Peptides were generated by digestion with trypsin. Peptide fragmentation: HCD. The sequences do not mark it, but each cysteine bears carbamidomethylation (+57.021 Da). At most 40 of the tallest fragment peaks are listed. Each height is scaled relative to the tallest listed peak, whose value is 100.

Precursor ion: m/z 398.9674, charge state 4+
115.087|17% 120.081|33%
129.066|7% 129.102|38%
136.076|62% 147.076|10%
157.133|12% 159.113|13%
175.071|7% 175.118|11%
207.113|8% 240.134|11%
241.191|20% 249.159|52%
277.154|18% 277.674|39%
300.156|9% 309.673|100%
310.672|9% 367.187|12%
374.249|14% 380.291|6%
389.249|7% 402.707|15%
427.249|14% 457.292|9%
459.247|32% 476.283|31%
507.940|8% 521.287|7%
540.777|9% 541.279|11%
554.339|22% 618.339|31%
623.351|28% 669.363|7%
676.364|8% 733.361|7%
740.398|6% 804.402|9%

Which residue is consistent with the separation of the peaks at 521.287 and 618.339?
Observed 97.052, residue mass 97.053, matched to proline (P).

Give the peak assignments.
y1 +R (175.118), y3 +KA (374.249), y4 +M(ox) (521.287), y5 +P (618.339), y5²⁺ (309.673), y6 +D (733.361), y6²⁺ (367.187), y7 +A (804.402), y7²⁺ (402.707), y8²⁺ +L (459.247), y9²⁺ +Y (540.777), y13³⁺ (507.940), b6 (676.364), y5-CH4SO (554.339), y5-CH4SO²⁺ (277.674), y6-CH4SO (669.363), y8-CH4SO²⁺ (427.249), a2 (115.087), internal LY-CO (249.159), internal LY (277.154), internal LAD (300.156), immonium Y (136.076), y9²⁺ iso1 (541.279)

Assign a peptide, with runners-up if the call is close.
AAEKLYLADPM(ox)KAR 99%